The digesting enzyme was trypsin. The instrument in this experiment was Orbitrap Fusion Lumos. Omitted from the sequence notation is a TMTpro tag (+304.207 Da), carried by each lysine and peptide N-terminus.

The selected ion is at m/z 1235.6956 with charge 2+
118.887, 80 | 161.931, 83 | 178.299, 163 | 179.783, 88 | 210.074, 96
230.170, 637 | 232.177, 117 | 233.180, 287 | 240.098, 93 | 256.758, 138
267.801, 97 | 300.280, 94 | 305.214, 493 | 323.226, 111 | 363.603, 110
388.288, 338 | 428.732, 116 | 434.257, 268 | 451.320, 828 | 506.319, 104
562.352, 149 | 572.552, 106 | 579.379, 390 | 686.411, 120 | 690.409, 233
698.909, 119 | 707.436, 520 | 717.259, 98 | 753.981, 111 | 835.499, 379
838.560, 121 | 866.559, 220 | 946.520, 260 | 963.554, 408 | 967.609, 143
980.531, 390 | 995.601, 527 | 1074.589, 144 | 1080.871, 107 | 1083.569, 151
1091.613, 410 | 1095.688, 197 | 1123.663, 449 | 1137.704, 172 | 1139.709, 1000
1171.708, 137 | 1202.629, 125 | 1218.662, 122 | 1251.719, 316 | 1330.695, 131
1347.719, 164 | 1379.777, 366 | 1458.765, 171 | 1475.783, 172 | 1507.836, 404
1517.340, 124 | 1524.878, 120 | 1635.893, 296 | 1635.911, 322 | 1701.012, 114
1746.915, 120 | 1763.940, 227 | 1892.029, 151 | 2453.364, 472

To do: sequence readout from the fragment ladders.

Since the precursor at m/z 1235.6956 has charge 2+, its neutral mass is 2469.377 Da.

y series, reading in from the C-terminus, initial value water plus a proton (19.018):
y1 451.320: +432.302 = K(+304.21)
y2 579.379: +128.059 = Q
y3 707.436: +128.057 = Q
y4 835.499: +128.063 = Q
y5 963.554: +128.055 = Q
y6 1091.613: +128.059 = Q
y8 1347.719: +256.106 = maybe Q + Q
y9 1475.783: +128.064 = Q
Beyond the last y ion, up to the whole peptide (MH+): 994.60 = an unread stretch

Starting from a proton (1.007), the b series reads from the N-terminus:
b1 434.257: +433.250 = E with the terminal +304.21
b2 866.559: +432.302 = K(+304.21)
b3 995.601: +129.042 = E
b4 1123.663: +128.062 = Q
b5 1251.719: +128.056 = Q
b6 1379.777: +128.058 = Q
b7 1507.836: +128.059 = Q
b8 1635.893: +128.057 = Q
b9 1763.940: +128.047 = Q
From the final b ion to the full peptide (MH+, water subtracted): 688.43 = an unread stretch

The matched peptide is EKEQQQQQQQQK, calculated mass 2469.376 Da.

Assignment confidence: 99%
Peak identities: y1 = 451.320, y2 = 579.379, y3 = 707.436, y4 = 835.499, y5 = 963.554, y6 = 1091.613, y8 = 1347.719, y9 = 1475.783, b1 = 434.257, b2 = 866.559, b3 = 995.601, b4 = 1123.663, b5 = 1251.719, b6 = 1379.777, b7 = 1507.836, b8 = 1635.893, b9 = 1763.940, y2-NH3 = 562.352, y3-NH3 = 690.409, y6-NH3 = 1074.589, y8-NH3 = 1330.695, y9-NH3 = 1458.765, b9-NH3 = 1746.915, a2 = 838.560, a3 = 967.609, cleaved tag = 305.214